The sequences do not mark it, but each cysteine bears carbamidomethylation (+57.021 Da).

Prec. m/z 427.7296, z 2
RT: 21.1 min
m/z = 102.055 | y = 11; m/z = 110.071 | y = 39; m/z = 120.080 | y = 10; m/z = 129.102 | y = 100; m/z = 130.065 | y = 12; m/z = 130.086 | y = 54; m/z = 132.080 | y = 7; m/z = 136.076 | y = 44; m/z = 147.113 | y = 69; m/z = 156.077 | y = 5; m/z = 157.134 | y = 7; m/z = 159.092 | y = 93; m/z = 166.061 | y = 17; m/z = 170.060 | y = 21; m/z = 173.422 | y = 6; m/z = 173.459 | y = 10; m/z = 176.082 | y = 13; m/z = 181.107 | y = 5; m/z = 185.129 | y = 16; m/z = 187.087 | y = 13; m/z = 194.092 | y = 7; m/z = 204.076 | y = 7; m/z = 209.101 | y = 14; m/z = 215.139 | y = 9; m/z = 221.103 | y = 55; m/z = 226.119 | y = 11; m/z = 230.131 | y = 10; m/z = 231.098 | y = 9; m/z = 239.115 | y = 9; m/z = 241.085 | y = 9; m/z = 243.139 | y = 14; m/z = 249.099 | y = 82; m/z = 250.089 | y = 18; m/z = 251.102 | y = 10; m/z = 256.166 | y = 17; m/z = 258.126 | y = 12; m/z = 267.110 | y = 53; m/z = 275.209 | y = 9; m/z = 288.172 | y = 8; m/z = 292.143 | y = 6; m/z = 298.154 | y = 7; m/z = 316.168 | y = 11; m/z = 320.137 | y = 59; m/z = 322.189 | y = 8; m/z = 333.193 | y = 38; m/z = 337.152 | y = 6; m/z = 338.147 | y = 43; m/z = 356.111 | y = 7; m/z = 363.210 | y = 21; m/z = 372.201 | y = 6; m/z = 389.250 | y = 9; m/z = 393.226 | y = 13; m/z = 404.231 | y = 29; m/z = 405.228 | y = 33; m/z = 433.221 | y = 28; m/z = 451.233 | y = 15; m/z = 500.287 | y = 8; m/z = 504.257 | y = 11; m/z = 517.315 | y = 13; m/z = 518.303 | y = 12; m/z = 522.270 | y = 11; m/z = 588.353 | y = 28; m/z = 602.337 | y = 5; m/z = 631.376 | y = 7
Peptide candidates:
1) EHAIAWK (0.50)
2) EHALAWK (0.50)
The I/L forms fit the peaks equally well.
Precursor neutral mass: 853.445 Da
Annotated peaks, taking the likeliest candidate: 102.055 = a1; 110.071 = imm H; 129.102 = y1-H2O; 130.086 = y1-NH3; 147.113 = y1; 157.134 = int. AI-CO; 159.092 = imm W; 185.129 = int. AI; 226.119 = b4^2; 230.131 = int. AW-CO; 239.115 = a2; 249.099 = b2-H2O; 256.166 = int. AIA; 258.126 = int. AW; 267.110 = b2; 316.168 = y2-NH3; 320.137 = b3-H2O; 322.189 = int. HAI; 333.193 = y2; 338.147 = b3; 363.210 = y6^2; 393.226 = int. HAIA; 404.231 = y3; 433.221 = b4-H2O; 451.233 = b4; 500.287 = y4-NH3; 504.257 = b5-H2O; 517.315 = y4; 522.270 = b5; 588.353 = y5

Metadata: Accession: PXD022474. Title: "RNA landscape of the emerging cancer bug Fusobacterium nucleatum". The origin of the sample is Fusobacterium nucleatum subsp. nucleatum ATCC 23726. The sample: strain: ATCC 23726. Peptides were generated by digestion with trypsin. These are HCD spectra acquired on Orbitrap Fusion.